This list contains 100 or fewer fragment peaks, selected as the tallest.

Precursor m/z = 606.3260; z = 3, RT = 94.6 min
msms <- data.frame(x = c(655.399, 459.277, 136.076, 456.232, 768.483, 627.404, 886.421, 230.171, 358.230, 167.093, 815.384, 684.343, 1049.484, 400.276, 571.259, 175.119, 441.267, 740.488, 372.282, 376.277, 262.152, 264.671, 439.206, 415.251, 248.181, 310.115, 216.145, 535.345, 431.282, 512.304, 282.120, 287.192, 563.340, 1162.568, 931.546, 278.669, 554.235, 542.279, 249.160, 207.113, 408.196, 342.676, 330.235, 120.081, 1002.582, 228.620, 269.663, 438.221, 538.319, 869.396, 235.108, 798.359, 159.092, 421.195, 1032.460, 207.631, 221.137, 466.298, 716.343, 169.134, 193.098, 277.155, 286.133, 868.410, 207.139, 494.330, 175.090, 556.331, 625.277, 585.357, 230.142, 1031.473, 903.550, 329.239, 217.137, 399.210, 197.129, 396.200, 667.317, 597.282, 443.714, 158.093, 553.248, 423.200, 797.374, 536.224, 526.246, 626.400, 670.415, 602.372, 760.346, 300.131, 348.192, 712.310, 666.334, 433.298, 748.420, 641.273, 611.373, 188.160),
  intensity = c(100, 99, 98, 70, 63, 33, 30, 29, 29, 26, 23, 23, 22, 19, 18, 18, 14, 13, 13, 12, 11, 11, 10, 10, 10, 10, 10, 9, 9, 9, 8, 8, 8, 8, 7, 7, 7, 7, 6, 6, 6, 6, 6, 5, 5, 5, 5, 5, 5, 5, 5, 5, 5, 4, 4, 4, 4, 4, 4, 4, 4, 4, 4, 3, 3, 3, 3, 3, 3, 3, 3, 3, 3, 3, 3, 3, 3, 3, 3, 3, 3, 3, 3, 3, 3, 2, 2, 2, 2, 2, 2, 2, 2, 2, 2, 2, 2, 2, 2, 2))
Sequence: (+229.16)-QTPVLYAMLDH(+57.02)SR - 0.90
PTMs: a TMT 6/10/11-plex tag on the N-terminus and carbamidomethylation on H11
Formula: C77[13C]4H130N21[15N]O23S
Monoisotopic mass: 1815.9504 Da
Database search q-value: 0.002
From protein: Myelin protein P0 (Mpz, P27573)
Residues: 215-227
Precursor neutral mass: 1815.956 Da
Interpreted peaks: 136.076 (immonium Y), 158.093 (y1-NH3), 169.134 (internal PV-CO), 175.119 (y1), 197.129 (internal PV), 207.113 (internal YA-CO), 228.620 (y3^2+), 230.171 (intact tag), 235.108 (internal YA), 249.160 (internal LY-CO), 262.152 (y2), 277.155 (internal LY), 282.120 (internal H(+57.02)S), 286.133 (y4^2+), 310.115 (internal DH(+57.02)), 330.235 (a1), 342.676 (y5^2+), 348.192 (internal LYA), 358.230 (b1), 408.196 (y6^2+), 423.200 (internal LDH(+57.02)), 431.282 (a2), 438.221 (y3-H2O), 439.206 (y3-NH3), 441.267 (b2-H2O), 443.714 (y7^2+), 456.232 (y3), 459.277 (b2), 538.319 (b3-H2O), 553.248 (y4-H2O), 554.235 (y4-NH3), 556.331 (b3), 571.259 (y4), 627.404 (a4), 655.399 (b4), 666.334 (y5-H2O), 667.317 (y5-NH3), 684.343 (y5), 740.488 (a5), 768.483 (b5), 797.374 (y6-H2O), 798.359 (y6-NH3), 815.384 (y6), 868.410 (y7-H2O), 869.396 (y7-NH3), 886.421 (y7), 903.550 (a6), 931.546 (b6), 1002.582 (b7), 1031.473 (y8-H2O), 1032.460 (y8-NH3), 1049.484 (y8), 1162.568 (y9)

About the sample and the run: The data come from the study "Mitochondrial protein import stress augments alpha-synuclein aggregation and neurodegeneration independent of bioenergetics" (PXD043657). The analysed material came from Mus musculus. Sample details: material: spinal cord, Triton X-100 insoluble fraction; extract: 0.5% Triton X-100 insoluble fraction. Enzymatic digestion was performed using trypsin. MS/MS acquired on Orbitrap Fusion Lumos.